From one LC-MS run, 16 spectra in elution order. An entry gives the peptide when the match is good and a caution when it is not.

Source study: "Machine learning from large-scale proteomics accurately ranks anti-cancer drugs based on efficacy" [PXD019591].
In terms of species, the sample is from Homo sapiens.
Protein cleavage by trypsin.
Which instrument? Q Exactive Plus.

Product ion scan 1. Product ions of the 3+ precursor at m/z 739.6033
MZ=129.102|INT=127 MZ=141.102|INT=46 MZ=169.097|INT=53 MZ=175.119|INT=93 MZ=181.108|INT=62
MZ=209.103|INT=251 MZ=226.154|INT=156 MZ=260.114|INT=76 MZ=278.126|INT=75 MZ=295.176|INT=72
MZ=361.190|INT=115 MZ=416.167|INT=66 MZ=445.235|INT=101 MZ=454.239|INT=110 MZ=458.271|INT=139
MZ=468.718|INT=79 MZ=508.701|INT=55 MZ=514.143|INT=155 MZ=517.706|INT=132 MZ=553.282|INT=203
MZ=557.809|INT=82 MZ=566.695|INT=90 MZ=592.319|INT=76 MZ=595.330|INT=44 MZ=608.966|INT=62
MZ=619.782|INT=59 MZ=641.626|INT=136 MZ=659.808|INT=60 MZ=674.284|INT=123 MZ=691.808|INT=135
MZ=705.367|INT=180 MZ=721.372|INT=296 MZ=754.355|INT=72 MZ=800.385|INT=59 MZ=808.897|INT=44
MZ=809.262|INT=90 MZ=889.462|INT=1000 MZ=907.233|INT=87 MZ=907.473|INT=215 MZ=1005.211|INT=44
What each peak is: none
Best hit: no peptide assigned

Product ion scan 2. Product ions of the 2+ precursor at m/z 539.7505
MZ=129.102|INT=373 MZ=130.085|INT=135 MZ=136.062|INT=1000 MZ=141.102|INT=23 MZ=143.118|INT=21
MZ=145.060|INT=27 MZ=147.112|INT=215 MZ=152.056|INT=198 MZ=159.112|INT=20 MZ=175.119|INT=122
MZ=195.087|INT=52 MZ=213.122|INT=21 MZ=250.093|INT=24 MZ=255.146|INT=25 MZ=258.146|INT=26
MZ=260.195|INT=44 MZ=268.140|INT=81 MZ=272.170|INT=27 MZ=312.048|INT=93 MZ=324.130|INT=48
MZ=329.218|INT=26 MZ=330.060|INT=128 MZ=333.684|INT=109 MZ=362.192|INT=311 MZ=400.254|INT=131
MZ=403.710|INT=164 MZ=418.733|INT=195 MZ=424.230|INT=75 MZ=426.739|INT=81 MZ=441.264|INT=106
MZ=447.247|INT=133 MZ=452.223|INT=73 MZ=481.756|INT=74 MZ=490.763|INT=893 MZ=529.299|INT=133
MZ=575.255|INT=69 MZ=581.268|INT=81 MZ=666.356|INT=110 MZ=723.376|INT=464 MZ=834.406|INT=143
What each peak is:
129.102  y1-H2O
130.085  y1-NH3
145.060  b2
147.112  y1
195.087  internal GH
258.146  b3
260.195  y2
324.130  internal GHE
329.218  y3-H3PO4
333.684  y6-H3PO4 2+
362.192  y7-H3PO4 2+
400.254  y4-H3PO4
418.733  y8-H3PO4 2+
424.230  a5
447.247  y9-H3PO4 2+
452.223  b5
490.763  precursor-H3PO4 2+
529.299  y5-H3PO4
581.268  b6
666.356  y6-H3PO4
723.376  y7-H3PO4
834.406  b9-H3PO4
Best hit: SGIGHEAS(ph)LK (very high, 99%)

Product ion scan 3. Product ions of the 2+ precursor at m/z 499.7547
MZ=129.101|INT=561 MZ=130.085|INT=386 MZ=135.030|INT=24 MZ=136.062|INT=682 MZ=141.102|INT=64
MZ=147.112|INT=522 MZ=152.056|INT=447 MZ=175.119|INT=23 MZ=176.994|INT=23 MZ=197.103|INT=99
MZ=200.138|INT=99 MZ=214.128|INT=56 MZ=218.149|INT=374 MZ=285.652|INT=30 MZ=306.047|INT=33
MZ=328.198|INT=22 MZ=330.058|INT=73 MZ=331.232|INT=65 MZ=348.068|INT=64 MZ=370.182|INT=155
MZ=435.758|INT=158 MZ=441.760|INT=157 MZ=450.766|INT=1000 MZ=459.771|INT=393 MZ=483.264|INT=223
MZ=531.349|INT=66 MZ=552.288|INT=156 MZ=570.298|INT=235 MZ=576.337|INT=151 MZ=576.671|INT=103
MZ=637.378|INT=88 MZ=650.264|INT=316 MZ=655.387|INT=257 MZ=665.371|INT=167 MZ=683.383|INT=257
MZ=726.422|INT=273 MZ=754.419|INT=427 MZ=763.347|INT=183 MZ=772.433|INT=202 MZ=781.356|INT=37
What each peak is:
129.101  y1-H2O
130.085  y1-NH3
147.112  y1
197.103  b2-NH3
200.138  y2-H2O
214.128  b2
218.149  y2
285.652  b6-H3PO4 2+
331.232  y3
370.182  b4-H3PO4
450.766  precursor-H3PO4 2+
483.264  b5-H3PO4
531.349  y5
570.298  b6-H3PO4
650.264  b6-H2O
683.383  b7-H3PO4
754.419  b8-H3PO4
763.347  b7-H2O
781.356  b7
Best hit: GRSS(ph)LSLAK (low, 60%) / GRS(ph)SLSLAK (very low, 35%)
Same sequence; the site is what is uncertain.

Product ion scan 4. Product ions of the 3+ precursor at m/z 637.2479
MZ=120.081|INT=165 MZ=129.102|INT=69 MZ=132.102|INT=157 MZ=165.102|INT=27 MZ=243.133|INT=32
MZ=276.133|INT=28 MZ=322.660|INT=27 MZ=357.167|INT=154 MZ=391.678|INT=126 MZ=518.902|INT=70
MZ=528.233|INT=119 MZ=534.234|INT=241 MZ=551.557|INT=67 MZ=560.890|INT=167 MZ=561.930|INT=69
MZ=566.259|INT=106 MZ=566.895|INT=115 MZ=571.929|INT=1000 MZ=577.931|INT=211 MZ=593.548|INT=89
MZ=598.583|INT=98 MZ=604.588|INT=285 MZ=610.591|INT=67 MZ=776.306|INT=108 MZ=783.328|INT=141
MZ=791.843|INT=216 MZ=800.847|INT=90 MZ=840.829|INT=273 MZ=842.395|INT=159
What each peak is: none
Best hit: none found

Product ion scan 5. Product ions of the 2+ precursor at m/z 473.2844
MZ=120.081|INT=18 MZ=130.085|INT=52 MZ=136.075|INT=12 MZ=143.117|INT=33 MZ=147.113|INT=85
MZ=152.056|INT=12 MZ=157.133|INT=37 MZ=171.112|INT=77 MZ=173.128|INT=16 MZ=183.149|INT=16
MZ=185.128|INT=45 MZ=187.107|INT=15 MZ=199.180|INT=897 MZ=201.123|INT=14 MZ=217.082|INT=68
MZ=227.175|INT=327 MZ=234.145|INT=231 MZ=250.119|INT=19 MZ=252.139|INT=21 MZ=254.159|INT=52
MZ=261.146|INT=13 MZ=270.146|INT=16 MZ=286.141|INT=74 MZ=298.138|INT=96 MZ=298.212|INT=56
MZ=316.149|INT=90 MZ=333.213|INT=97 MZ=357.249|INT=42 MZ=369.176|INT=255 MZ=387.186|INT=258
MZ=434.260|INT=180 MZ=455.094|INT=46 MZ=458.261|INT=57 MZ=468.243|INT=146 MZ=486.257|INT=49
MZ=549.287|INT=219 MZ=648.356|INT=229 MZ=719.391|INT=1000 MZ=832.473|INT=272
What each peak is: none
Best hit: none found

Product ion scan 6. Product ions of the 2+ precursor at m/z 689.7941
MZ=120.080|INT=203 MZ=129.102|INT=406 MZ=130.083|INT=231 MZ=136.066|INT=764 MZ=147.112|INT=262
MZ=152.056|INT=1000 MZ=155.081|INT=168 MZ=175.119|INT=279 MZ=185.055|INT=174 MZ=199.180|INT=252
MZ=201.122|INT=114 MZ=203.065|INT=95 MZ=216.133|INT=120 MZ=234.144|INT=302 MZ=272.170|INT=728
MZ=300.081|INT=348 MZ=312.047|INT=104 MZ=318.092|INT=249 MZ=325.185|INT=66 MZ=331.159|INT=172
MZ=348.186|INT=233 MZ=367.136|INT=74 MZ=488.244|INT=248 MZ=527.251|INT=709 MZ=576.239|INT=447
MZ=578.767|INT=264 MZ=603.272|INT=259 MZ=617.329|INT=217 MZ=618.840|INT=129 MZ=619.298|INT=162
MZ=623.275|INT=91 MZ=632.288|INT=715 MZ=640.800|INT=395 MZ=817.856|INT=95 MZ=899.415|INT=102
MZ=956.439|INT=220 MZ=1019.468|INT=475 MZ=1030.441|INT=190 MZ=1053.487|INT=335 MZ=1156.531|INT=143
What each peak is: none
Best hit: none found

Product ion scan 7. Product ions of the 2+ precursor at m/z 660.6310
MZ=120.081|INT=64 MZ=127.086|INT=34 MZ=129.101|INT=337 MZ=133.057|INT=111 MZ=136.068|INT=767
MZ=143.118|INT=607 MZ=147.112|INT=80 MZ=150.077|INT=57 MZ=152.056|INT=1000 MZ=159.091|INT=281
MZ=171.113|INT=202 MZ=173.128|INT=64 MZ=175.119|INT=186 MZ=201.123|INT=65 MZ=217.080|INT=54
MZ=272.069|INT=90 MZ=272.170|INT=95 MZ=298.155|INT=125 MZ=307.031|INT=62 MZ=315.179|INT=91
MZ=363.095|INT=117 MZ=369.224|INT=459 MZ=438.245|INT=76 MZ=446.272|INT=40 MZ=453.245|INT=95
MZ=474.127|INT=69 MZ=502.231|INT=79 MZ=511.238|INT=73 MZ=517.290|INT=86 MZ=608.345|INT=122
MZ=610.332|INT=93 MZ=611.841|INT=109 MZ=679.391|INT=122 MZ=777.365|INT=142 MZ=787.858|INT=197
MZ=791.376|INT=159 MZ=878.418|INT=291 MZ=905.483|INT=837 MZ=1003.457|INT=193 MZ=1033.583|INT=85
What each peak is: none
Best hit: not identified

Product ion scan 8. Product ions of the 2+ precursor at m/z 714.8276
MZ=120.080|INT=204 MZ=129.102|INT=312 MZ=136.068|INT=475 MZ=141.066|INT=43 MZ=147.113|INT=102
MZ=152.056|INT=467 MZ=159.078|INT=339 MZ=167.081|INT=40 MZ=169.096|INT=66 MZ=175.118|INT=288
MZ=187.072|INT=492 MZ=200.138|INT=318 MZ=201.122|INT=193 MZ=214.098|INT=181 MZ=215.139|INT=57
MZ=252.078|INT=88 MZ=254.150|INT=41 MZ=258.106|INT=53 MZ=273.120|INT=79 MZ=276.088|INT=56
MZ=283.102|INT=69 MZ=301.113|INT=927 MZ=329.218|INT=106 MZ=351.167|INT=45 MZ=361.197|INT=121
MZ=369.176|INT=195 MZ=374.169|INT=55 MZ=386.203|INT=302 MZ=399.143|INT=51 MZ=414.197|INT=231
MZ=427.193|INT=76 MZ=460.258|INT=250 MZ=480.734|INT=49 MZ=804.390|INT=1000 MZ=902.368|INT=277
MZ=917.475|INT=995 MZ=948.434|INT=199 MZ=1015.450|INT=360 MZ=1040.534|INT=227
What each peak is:
129.102  y1-H2O
147.113  y1
159.078  a2
187.072  b2
201.122  internal LS
258.106  internal EQ
273.120  a3
283.102  b3-H2O
301.113  b3
329.218  y3-H3PO4
386.203  a4
414.197  b4
427.193  y3
460.258  y4-H3PO4
804.390  y7-H3PO4
902.368  y7
917.475  y8-H3PO4
1015.450  y8
Best hit: DANILSEQMS(ph)LK (high, 95%)

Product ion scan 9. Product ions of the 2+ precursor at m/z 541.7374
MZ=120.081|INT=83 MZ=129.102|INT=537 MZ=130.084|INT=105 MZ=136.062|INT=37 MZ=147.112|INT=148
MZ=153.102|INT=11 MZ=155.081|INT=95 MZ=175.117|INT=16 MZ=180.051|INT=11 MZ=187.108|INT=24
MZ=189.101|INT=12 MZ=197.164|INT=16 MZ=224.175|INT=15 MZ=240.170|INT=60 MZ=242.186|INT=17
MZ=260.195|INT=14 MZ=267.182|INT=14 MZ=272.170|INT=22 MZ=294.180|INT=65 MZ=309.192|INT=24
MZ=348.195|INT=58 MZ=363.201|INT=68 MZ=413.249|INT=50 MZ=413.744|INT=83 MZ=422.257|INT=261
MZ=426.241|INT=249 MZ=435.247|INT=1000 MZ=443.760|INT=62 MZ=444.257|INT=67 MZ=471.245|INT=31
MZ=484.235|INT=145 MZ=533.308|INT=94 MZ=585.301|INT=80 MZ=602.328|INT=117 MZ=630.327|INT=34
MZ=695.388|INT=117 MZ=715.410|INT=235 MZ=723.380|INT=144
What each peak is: none
Best hit: no peptide assigned

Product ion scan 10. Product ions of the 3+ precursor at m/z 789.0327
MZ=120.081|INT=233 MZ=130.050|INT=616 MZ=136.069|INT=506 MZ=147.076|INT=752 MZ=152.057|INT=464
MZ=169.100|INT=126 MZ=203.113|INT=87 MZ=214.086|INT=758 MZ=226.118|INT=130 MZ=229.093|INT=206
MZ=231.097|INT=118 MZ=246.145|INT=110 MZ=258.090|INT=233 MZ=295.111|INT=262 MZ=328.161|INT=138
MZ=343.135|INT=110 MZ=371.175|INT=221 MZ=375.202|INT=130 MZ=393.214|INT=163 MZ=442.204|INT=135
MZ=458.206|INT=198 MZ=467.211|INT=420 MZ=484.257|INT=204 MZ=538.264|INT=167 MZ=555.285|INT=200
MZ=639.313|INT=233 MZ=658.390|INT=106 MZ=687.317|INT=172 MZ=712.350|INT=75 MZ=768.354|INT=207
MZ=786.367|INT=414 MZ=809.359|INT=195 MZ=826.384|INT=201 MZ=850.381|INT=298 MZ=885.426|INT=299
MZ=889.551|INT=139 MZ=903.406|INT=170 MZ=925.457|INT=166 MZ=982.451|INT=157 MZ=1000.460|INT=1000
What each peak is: none
Best hit: no confident match

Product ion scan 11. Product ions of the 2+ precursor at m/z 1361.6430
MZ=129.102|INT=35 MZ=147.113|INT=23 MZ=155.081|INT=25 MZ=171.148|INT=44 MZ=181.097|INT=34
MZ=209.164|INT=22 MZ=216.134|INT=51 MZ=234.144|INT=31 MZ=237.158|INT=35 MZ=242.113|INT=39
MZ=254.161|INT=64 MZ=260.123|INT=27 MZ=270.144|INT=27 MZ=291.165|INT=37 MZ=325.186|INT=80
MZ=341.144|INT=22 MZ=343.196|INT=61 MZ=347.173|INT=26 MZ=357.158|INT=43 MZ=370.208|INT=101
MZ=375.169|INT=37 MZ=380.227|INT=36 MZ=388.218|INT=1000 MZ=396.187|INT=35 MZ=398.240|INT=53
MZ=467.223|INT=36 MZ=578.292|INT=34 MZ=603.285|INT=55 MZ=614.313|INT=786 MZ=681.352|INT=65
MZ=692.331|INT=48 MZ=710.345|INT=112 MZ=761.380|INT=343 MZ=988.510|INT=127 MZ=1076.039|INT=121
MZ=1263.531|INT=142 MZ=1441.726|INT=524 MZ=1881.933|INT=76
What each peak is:
129.102  y1-H2O
147.113  y1
155.081  internal PG
171.148  a2
216.134  y2-H2O
234.144  y2
242.113  internal PGS
270.144  internal PTA
291.165  y3
325.186  b4-H2O
341.144  internal PEN
343.196  b4
370.208  y4-H2O
375.169  internal VGSM
388.218  y4
614.313  y6
681.352  internal PENLNL
761.380  y7
988.510  y9
1076.039  y22-H3PO4 2+
1263.531  b14-H2O
1441.726  y13
1881.933  y19-H3PO4
Best hit: VVGSMPTAGS(ph)AGSVPENLNLFPEPGSK (low, 55%) / VVGSMPTAGSAGS(ph)VPENLNLFPEPGSK (very low, 20%) / VVGSMPT(ph)AGSAGSVPENLNLFPEPGSK (very low, 10%)
Same sequence; the site is what is uncertain.

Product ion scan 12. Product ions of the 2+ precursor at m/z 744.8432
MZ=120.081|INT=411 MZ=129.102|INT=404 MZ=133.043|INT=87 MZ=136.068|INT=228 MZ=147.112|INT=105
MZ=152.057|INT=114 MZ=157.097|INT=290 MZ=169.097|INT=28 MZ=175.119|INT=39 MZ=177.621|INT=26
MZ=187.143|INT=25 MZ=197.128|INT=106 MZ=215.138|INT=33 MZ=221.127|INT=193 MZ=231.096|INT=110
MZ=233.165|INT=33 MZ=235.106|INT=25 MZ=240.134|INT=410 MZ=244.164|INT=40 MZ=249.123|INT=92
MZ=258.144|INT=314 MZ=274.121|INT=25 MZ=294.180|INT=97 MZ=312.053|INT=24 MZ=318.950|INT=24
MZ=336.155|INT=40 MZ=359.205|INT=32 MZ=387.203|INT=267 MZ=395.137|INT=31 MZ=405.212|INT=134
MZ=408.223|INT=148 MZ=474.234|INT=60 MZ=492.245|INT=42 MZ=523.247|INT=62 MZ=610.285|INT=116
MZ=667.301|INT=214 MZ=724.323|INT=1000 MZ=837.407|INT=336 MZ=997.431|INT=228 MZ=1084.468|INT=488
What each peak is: none
Best hit: none found

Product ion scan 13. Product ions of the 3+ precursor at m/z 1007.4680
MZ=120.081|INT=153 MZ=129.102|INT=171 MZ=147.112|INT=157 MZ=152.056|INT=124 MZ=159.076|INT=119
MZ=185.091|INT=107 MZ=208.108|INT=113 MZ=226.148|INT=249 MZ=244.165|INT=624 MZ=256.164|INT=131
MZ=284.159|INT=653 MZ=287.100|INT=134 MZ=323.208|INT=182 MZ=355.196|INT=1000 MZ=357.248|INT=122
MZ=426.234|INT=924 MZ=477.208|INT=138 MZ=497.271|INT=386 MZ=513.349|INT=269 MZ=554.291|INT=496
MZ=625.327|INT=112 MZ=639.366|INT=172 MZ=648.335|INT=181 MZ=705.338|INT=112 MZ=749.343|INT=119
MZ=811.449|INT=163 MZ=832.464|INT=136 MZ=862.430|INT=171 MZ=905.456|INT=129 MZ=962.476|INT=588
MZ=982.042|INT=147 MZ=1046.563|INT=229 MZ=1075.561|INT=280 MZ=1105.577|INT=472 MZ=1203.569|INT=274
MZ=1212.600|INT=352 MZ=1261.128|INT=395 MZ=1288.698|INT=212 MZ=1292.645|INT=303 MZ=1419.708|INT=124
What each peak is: none
Best hit: unknown

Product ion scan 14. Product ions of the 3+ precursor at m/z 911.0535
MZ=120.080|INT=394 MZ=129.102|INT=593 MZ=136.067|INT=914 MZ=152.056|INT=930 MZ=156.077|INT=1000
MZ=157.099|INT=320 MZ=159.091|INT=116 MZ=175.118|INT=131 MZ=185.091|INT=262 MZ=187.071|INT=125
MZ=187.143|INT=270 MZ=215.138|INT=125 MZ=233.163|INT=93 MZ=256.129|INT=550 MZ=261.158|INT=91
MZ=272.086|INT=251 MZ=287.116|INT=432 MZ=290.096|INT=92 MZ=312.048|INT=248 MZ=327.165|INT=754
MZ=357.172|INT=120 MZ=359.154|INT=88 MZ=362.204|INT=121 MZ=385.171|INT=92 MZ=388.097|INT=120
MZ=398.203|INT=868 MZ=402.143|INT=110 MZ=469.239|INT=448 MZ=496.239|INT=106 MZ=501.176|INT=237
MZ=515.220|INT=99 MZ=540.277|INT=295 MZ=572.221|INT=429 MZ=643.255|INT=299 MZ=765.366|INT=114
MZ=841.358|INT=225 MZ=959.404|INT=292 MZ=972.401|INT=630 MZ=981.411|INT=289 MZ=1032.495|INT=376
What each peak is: none
Best hit: none found

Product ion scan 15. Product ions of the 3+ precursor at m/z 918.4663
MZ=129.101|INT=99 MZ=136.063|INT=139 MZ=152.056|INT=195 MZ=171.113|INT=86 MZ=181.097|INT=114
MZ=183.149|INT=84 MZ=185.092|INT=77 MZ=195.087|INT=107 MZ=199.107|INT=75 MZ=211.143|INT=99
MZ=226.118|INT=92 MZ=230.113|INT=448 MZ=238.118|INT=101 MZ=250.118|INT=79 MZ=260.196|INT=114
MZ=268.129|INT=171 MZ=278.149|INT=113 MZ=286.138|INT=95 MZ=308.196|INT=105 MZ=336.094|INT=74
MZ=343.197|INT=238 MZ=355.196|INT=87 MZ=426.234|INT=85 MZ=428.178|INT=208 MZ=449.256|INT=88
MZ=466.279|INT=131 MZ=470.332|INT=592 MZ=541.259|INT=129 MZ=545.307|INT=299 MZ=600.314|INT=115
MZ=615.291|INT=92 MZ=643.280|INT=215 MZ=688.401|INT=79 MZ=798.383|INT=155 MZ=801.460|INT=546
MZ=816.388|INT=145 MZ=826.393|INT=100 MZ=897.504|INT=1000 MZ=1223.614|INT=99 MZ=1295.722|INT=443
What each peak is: none
Best hit: no reliable match

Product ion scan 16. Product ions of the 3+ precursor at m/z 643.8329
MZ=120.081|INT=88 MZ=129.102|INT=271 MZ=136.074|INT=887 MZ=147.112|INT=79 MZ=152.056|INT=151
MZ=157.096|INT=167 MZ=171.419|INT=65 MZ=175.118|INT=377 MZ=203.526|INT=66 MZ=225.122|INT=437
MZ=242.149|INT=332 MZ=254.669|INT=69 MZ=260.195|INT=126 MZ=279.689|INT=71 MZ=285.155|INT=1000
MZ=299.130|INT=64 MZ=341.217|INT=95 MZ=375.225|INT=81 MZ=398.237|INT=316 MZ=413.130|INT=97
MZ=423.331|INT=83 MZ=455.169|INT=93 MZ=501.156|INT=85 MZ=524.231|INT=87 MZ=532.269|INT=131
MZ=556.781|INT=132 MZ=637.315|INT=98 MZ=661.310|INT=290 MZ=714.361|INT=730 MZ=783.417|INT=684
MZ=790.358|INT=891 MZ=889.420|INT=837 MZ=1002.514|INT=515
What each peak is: none
Best hit: unidentified